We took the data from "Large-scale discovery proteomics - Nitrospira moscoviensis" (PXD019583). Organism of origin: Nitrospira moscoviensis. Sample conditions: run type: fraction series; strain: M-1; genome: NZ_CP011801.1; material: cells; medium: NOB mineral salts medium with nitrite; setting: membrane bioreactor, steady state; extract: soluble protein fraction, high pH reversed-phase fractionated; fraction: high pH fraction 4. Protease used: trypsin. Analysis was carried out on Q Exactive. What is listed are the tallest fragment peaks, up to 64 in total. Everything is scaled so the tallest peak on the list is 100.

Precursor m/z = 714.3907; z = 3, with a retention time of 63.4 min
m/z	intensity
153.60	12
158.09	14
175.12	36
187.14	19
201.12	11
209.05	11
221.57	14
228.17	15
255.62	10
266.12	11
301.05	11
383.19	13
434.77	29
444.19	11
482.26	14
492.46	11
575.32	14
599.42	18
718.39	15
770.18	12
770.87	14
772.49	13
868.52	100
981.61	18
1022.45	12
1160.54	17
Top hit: VKGESMKDDGILPGDLVIVR
Estimated probability: 90%
Modified residues: none | Monoisotopic mass: 2140.1562 Da | Cleavages seen: 5 of 19 | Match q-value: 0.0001 | Protein's organism: Nitrospira moscoviensis | Residues whose order the peaks leave open: V1-K2, G3-I11, P13-D15, L16-V19
Fragment annotation: y8 at 868.52; y1 at 175.12; y8++ at 434.77; y9 at 981.61; y5 at 599.42; b11 at 1160.54; b2 at 228.17; internal-PGDLV at 482.26; y1-NH3 at 158.09; internal-LPGD at 383.19